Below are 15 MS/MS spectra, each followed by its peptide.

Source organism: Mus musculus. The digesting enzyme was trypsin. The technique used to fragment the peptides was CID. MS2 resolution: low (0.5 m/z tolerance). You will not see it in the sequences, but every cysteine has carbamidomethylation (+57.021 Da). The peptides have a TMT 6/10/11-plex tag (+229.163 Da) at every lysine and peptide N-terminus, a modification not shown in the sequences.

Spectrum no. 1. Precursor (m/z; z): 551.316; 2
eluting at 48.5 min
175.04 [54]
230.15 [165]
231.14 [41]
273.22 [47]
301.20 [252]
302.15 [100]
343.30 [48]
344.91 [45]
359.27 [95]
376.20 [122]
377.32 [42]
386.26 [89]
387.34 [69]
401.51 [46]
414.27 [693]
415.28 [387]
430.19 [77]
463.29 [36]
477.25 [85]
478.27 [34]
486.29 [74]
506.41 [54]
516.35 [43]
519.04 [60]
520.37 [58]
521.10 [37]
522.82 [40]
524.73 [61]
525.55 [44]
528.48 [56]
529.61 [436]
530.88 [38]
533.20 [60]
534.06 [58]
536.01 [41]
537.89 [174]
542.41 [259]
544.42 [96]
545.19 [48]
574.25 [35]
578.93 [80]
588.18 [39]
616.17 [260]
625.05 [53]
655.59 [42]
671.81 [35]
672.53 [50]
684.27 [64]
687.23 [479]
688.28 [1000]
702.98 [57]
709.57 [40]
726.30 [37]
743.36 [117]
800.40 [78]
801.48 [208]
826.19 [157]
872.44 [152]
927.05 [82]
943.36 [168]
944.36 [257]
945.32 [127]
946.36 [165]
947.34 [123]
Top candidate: EAWPLTR (very likely)
Fragment assignments: 175.04 is y1, 359.27 is b1, 430.19 is b2, 486.29 is y4, 542.41 is prec-H2O++, 588.18 is a3, 616.17 is b3, 726.30 is y6-NH3, 743.36 is y6, 826.19 is b5

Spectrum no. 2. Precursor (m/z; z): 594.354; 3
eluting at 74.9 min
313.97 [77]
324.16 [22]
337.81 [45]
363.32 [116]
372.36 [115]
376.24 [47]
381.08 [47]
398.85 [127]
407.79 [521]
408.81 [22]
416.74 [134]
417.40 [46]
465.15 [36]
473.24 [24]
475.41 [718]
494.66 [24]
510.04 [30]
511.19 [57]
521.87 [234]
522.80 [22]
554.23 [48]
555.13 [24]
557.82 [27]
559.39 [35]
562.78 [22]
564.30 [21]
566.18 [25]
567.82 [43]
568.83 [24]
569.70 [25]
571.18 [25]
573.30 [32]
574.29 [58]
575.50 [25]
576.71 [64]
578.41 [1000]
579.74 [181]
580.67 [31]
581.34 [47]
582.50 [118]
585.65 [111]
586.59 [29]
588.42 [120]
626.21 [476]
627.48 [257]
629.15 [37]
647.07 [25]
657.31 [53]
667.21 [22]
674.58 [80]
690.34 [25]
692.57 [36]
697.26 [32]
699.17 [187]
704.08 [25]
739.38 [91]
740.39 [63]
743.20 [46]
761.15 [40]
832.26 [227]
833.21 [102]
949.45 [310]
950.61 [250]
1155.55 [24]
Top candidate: SAQGTSAPLLPLLQR (near certain)
Fragment assignments: 407.79 is b7-H2O++, 416.74 is b7++, 465.15 is b8++, 475.41 is y8++, 521.87 is b9++, 554.23 is y10++, 573.30 is b4, 578.41 is b10++, 588.42 is prec-H2O+++, 626.21 is y5, 657.31 is b5-NH3, 697.26 is y13++, 739.38 is y6, 761.15 is b6, 832.26 is b7, 833.21 is b7 isotope, 949.45 is y8, 1155.55 is b10

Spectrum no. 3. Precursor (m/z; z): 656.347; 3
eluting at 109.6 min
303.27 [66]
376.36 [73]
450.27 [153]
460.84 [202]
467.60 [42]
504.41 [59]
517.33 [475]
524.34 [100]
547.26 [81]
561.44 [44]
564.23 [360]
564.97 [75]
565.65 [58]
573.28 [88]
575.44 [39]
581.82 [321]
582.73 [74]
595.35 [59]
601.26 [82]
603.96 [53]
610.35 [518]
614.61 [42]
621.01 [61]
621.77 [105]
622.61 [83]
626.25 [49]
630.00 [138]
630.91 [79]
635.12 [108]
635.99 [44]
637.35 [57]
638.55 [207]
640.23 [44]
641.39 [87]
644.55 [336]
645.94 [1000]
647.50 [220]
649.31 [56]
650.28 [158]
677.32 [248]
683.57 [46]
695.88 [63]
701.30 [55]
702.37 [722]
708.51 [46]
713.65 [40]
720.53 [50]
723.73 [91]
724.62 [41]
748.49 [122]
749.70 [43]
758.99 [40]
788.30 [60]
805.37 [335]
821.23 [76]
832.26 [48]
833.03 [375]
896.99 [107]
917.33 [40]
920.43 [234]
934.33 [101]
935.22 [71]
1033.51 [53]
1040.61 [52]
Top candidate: YMAPEVLEGAINFQR (near certain)
Fragment assignments: 303.27 is y2, 450.27 is y3, 460.84 is b6++, 467.60 is y8++, 517.33 is b7++, 524.34 is y9++ or b2, 547.26 is y4-NH3, 564.23 is y4, 581.82 is b8++, 595.35 is b3, 601.26 is b9-H2O++, 610.35 is b9++, 638.55 is y11++, 645.94 is b10++, 650.28 is prec-H2O+++, 677.32 is y5, 702.37 is b11++, 748.49 is y6, 805.37 is y7, 833.03 is b13++, 896.99 is b14++, 920.43 is b6, 934.33 is y8, 935.22 is y8 isotope, 1033.51 is b7

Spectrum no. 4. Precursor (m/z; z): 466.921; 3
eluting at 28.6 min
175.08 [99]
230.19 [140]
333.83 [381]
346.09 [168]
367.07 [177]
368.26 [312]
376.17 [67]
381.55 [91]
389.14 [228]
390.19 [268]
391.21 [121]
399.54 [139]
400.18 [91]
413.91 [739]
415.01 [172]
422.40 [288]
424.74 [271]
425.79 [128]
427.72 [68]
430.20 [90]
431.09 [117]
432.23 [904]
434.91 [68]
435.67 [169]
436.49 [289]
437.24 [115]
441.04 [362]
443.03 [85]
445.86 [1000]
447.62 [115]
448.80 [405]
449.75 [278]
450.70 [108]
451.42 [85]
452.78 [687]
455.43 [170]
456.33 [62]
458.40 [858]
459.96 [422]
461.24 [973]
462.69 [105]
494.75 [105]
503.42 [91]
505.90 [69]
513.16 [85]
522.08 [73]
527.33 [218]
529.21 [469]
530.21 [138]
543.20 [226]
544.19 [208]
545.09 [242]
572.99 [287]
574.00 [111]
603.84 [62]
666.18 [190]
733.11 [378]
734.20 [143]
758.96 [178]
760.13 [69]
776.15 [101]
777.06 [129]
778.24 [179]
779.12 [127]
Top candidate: TVVHCLNGGGR (near certain)
Fragment assignments: 175.08 is y1, 333.83 is b4++, 346.09 is y4, 367.07 is y7++, 413.91 is b5++, 430.20 is b2, 435.67 is y8++, 459.96 is y5, 527.33 is b7++, 529.21 is b3, 530.21 is b3 isotope, 572.99 is y6, 574.00 is y6 isotope, 603.84 is b10-H2O++, 666.18 is b4, 733.11 is y7, 734.20 is y7 isotope

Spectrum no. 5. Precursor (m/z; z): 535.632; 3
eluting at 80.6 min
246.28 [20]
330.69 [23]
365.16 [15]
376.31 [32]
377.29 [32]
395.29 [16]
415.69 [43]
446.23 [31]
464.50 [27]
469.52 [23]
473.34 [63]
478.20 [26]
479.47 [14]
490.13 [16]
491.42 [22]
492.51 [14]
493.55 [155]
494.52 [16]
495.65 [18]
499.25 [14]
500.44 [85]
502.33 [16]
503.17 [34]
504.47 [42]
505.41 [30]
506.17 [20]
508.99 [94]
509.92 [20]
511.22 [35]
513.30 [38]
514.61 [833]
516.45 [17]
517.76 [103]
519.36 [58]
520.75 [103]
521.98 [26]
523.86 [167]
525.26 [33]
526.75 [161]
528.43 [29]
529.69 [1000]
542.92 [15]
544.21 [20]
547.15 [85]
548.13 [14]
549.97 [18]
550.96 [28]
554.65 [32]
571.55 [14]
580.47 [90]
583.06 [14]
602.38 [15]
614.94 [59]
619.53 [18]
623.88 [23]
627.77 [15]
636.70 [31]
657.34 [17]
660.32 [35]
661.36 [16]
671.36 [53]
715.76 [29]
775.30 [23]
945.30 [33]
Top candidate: SLNANTDITSLAR (near certain)
Fragment assignments: 330.69 is y6++, 415.69 is b6++, 446.23 is y4, 473.34 is b7++, 520.75 is b8-H2O++, 547.15 is y5, 548.13 is y5 isotope, 580.47 is b9++, 623.88 is b10++, 660.32 is y6, 661.36 is y6 isotope, 715.76 is b12++, 775.30 is y7, 945.30 is b7

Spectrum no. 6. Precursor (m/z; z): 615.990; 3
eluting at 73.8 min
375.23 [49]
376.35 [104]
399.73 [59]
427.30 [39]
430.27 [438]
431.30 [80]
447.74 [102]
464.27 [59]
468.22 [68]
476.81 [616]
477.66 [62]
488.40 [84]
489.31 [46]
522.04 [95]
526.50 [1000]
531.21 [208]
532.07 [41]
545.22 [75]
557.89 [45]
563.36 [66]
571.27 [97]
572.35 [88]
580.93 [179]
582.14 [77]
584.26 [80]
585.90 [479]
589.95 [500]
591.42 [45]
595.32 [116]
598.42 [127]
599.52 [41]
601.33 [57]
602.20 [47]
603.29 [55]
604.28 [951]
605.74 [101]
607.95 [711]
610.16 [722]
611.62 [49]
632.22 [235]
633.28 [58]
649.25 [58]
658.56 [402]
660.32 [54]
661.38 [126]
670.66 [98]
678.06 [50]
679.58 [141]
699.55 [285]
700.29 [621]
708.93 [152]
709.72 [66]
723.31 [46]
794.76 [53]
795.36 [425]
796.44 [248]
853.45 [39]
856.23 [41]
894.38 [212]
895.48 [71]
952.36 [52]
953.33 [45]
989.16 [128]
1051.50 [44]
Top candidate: SSFSTNVVYTTPGTR (very likely)
Fragment assignments: 430.27 is y4, 431.30 is y4 isotope, 447.74 is y8++, 476.81 is b7++, 488.40 is y9-H2O++, 526.50 is b8++, 531.21 is y5, 532.07 is y5 isotope, 607.95 is b9++, 610.16 is prec-H2O+++, 632.22 is y6, 633.28 is y6 isotope, 649.25 is b10-H2O++, 658.56 is b10++, 708.93 is b11++, 795.36 is y7, 796.44 is y7 isotope, 853.45 is b6, 894.38 is y8, 895.48 is y8 isotope, 952.36 is b7, 1051.50 is b8

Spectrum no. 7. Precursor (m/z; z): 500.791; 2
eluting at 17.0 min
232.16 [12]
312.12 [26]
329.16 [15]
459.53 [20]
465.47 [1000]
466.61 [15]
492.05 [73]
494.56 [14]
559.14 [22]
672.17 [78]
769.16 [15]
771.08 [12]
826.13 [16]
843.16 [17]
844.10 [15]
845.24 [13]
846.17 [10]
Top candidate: SNQLPGR (very likely)
Fragment assignments: 312.12 is y3-NH3, 559.14 is b3, 672.17 is b4

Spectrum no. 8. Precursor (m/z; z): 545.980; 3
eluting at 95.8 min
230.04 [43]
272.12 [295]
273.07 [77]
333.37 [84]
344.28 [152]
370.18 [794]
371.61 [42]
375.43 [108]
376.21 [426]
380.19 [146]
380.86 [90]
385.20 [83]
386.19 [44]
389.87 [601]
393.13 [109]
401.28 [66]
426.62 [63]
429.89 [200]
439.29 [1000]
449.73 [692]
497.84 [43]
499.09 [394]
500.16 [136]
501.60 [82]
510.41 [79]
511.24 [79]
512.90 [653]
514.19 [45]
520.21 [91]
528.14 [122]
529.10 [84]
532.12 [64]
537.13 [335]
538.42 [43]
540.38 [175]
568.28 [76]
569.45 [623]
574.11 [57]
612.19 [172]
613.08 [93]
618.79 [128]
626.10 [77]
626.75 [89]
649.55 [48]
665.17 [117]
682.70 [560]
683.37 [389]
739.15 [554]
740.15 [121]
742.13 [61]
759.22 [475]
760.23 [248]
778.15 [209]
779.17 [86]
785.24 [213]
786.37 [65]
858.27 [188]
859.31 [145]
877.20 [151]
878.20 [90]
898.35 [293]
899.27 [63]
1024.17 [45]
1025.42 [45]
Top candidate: FQCIVFLNIPR (near certain)
Fragment assignments: 380.19 is y6++, 385.20 is y3, 429.89 is y7++ or b5-H2O++, 439.29 is b5++, 499.09 is y4, 500.16 is y4 isotope, 512.90 is b6++, 569.45 is b7++, 612.19 is y5, 626.10 is b8++, 665.17 is b3, 682.70 is b9++, 759.22 is y6, 778.15 is b4, 779.17 is b4 isotope, 858.27 is y7, 877.20 is b5, 878.20 is b5 isotope

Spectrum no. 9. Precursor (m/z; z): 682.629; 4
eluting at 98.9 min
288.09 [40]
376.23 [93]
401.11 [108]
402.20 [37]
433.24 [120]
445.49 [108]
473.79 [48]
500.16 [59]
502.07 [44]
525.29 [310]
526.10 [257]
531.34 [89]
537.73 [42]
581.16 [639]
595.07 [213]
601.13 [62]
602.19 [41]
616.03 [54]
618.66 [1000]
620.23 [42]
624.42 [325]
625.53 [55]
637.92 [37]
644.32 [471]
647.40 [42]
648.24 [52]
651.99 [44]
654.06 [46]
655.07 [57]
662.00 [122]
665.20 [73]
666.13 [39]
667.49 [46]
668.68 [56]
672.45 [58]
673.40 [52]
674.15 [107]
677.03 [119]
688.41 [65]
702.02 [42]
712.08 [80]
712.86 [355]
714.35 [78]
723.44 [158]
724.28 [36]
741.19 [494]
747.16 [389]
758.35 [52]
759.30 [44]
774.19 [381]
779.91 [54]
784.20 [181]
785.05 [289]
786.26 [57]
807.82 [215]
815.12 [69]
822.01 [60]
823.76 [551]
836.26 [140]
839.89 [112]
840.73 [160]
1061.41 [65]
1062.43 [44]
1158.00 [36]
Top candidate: LTPYLEDVSGGMWPVVHIQK (very likely)
Fragment assignments: 376.23 is y1, 525.29 is y7++, 531.34 is b7++, 595.07 is y14+++, 618.66 is y8++, 624.42 is b9++, 712.86 is y10++, 741.19 is y11++, 747.16 is b12++, 784.20 is y12++, 839.89 is b13++

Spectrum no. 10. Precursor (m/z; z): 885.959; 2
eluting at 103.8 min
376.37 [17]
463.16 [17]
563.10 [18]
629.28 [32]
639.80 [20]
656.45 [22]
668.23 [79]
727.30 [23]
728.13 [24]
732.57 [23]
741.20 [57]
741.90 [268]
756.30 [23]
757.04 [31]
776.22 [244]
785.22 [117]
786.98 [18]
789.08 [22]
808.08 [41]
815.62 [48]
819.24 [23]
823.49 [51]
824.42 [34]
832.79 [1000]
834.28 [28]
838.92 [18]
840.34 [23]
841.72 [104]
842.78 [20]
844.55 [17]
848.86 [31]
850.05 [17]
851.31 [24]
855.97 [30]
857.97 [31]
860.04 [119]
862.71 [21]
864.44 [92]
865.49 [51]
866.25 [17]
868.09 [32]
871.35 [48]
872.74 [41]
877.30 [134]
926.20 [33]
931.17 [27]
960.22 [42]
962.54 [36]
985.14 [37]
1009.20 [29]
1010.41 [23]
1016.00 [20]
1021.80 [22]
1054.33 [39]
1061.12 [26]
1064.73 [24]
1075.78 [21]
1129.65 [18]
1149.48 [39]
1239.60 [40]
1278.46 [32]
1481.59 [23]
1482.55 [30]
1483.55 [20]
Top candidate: LTQALDNYEGFSLA (very likely)
Fragment assignments: 756.30 is b5, 871.35 is b6, 877.30 is prec-H2O++, 1481.59 is b11

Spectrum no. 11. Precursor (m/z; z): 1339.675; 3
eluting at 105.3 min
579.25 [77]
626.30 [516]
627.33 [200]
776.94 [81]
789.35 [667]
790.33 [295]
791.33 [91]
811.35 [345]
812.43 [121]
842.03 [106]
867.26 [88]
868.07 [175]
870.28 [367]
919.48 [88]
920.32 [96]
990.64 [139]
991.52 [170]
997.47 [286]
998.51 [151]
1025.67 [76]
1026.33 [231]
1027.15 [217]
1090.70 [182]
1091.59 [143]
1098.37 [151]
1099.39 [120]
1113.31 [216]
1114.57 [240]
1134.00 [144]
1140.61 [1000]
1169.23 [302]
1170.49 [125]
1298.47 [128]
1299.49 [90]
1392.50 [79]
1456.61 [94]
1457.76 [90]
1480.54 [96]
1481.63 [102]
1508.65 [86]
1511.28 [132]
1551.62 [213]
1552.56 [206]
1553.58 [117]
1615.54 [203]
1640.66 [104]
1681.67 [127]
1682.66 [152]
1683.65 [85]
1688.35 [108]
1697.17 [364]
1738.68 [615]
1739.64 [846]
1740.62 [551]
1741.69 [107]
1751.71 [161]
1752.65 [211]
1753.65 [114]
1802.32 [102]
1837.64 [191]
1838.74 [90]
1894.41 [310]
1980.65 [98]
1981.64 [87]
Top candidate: TFTPIPCSEFAASIDLAEVGPQSAEATGEGQPLALGR (very likely)
Fragment assignments: 579.25 is b3, 626.30 is y6, 627.33 is y6 isotope, 789.35 is b5, 790.33 is b5 isotope, 811.35 is y8, 812.43 is y8 isotope, 870.28 is y18++, 919.48 is y19++, 997.47 is y10, 998.51 is y10 isotope, 1090.70 is b18++, 1098.37 is y11, 1099.39 is y11 isotope, 1134.00 is y23++, 1298.47 is y13, 1299.49 is y13 isotope, 1392.50 is b10-NH3, 1456.61 is y15, 1457.76 is y15 isotope, 1480.54 is b11, 1481.63 is b11 isotope, 1551.62 is b12, 1552.56 is b12 isotope, 1681.67 is y17, 1682.66 is y17 isotope, 1738.68 is y18, 1751.71 is b14, 1752.65 is b14 isotope

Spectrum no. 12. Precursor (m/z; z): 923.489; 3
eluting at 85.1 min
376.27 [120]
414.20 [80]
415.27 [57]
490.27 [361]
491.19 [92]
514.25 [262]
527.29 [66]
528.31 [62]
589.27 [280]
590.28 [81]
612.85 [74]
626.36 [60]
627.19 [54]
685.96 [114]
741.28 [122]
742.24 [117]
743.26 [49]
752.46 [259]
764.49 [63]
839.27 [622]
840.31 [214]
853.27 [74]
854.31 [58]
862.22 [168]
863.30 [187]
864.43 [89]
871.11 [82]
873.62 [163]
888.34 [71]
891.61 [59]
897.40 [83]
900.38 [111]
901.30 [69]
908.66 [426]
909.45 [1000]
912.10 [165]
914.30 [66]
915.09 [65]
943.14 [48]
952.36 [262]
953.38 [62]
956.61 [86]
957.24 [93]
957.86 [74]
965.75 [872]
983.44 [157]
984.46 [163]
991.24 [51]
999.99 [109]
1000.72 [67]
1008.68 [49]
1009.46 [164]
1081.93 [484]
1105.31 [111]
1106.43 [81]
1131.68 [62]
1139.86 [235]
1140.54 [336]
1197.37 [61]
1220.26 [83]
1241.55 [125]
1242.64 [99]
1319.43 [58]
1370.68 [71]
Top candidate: GQVPLESDSVEFNNAISYVNK (near certain)
Fragment assignments: 376.27 is y1, 490.27 is y2, 491.19 is y2 isotope, 514.25 is b3, 589.27 is y3, 590.28 is y3 isotope, 626.36 is y9++, 685.96 is b11++, 752.46 is y4, 764.49 is y11++, 839.27 is y5, 840.31 is y5 isotope, 853.27 is b6, 873.62 is b14++, 908.66 is b15++, 952.36 is y6, 953.38 is y6 isotope, 956.61 is b16-H2O++, 965.75 is b16++, 999.99 is b17-H2O++, 1009.46 is b17++, 1140.54 is b19++, 1241.55 is b10 or y20++, 1370.68 is b11

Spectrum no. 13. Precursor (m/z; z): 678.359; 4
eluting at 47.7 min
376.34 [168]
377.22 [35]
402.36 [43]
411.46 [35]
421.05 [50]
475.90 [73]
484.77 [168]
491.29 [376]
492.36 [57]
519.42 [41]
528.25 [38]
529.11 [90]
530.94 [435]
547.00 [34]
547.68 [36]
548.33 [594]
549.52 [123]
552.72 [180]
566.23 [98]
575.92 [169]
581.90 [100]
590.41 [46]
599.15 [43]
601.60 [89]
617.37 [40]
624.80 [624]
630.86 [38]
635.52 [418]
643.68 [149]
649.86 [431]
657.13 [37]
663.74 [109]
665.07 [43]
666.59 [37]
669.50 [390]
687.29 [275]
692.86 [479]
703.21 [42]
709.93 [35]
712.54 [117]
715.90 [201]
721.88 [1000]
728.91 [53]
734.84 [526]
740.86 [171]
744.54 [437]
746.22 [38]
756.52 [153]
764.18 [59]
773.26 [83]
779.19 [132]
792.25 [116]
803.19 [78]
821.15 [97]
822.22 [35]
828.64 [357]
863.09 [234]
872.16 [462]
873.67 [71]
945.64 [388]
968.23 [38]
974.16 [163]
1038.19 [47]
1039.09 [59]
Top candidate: GISTDKPSENPASFGESGDK (near certain)
Fragment assignments: 376.34 is y1, 377.22 is y1 isotope, 484.77 is y7++, 491.29 is y2, 492.36 is y2 isotope, 530.94 is b6++, 548.33 is y3, 549.52 is y3 isotope, 617.37 is y4-H2O, 635.52 is y4, 669.50 is y11++, 744.54 is b10++, 828.64 is b12++, 863.09 is b13-H2O++, 872.16 is b13++, 945.64 is b14++, 974.16 is b15++

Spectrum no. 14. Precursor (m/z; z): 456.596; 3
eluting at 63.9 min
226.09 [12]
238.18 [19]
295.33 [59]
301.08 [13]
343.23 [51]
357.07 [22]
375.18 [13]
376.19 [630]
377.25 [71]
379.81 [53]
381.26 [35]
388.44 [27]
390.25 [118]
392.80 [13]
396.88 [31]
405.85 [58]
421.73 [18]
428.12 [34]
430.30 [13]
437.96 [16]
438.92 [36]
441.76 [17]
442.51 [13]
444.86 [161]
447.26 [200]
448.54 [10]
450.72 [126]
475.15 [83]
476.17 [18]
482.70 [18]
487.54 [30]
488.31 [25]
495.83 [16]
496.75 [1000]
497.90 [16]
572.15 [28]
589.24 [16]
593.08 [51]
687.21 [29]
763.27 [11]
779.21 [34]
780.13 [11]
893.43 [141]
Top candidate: TFDWNVK (very likely)
Fragment assignments: 295.33 is y3++, 376.19 is y1, 377.25 is y1 isotope, 381.26 is b4-H2O++, 390.25 is b4++, 447.26 is b5++, 450.72 is prec-H2O+++, 475.15 is y2, 476.17 is y2 isotope, 496.75 is b6++, 572.15 is y3-NH3, 593.08 is b3, 779.21 is b4, 780.13 is b4 isotope, 893.43 is b5

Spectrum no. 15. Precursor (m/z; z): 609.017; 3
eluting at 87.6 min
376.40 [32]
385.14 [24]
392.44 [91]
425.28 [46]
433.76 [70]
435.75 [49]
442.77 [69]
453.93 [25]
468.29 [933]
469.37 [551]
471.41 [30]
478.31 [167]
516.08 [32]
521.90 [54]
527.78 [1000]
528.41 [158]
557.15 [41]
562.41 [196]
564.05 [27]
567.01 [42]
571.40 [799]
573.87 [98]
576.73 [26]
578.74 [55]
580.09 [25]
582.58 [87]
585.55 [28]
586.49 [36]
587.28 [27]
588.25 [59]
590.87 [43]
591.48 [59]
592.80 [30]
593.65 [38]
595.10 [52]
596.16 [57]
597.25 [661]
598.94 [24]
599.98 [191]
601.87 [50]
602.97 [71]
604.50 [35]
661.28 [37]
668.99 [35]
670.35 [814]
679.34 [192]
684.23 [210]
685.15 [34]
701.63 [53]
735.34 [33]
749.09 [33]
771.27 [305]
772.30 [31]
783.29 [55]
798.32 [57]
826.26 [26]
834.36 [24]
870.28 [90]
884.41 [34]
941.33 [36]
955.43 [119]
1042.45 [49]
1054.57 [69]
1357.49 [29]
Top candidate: VINNITAVSSEPPVR (near certain)
Fragment assignments: 392.44 is b5++, 435.75 is y8++, 468.29 is y4, 471.41 is y9++, 478.31 is b7++, 521.90 is y10++, 527.78 is b8++, 562.41 is b9-H2O++, 571.40 is b9++, 597.25 is y5, 670.35 is b4, 679.34 is b11++, 684.23 is y6, 685.15 is y6 isotope, 749.09 is y14++, 771.27 is y7, 772.30 is y7 isotope, 783.29 is b5, 870.28 is y8, 884.41 is b6, 941.33 is y9, 955.43 is b7, 1042.45 is y10, 1054.57 is b8